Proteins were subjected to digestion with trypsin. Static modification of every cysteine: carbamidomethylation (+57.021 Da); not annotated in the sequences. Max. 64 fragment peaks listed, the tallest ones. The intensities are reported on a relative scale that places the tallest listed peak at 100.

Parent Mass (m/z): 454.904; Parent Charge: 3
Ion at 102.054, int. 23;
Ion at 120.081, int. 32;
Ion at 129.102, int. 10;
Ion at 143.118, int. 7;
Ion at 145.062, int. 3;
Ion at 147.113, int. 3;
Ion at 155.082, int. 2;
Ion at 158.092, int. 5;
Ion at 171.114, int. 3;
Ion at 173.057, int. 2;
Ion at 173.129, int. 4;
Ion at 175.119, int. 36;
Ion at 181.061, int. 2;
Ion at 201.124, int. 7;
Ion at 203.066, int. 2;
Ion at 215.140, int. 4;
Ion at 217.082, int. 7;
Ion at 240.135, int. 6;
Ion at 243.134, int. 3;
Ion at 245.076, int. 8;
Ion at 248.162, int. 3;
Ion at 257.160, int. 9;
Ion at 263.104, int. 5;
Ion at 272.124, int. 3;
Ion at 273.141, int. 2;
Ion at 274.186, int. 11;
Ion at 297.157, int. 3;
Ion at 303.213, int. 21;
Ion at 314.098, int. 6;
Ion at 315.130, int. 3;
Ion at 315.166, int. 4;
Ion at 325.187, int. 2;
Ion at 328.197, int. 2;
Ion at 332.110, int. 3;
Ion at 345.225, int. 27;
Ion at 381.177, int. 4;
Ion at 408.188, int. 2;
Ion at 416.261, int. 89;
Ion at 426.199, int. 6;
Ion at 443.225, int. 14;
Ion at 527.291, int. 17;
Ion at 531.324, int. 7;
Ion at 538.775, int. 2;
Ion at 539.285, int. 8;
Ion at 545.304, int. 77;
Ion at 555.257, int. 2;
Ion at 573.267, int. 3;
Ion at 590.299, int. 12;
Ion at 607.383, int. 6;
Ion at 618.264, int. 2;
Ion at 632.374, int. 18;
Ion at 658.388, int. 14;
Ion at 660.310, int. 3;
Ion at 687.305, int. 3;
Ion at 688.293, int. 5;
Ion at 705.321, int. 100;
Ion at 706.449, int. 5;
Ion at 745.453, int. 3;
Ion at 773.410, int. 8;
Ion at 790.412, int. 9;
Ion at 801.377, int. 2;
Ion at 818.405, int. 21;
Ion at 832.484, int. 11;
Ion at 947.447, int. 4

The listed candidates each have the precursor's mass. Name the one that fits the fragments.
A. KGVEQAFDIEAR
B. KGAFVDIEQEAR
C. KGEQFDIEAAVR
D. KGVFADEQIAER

C: KGEQFDIEAAVR. The b and y ion matches total 1 for A, 2 for B, 13 for C and 1 for D.

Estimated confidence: 0.99
Peak assignments:
* 705.32 = b6
* 416.26 = y4
* 545.30 = y5
* 175.12 = y1
* 120.08 = immonium F
* 345.23 = y3
* 102.05 = immonium E
* 818.41 = b7
* 527.29 = y5-H2O
* 658.39 = y6
* 443.23 = b4
* 590.30 = b5
* 274.19 = y2
* 257.16 = y2-NH3
* 790.41 = a7
* 773.41 = y7
* 143.12 = int. AV-CO
* 426.20 = b4-NH3
* 263.10 = int. FD
* 688.29 = b6-NH3
* 158.09 = y1-NH3
* 215.14 = int. IE-CO
* 947.45 = b8
* 315.17 = b3
* 315.13 = int. GEQ
* 297.16 = b3-H2O
* 573.27 = b5-NH3
* 272.12 = int. EAA
* 243.13 = int. IE
* 687.31 = b6-H2O
* 171.11 = int. AV
* 801.38 = b7-NH3
* 328.20 = y3-NH3
Apparently also in the isolation window: DGIDESLTLDKR (3+), giving b2 173.06, y2 303.21, y4 531.32, y5 632.37, y6 745.45, y7 832.48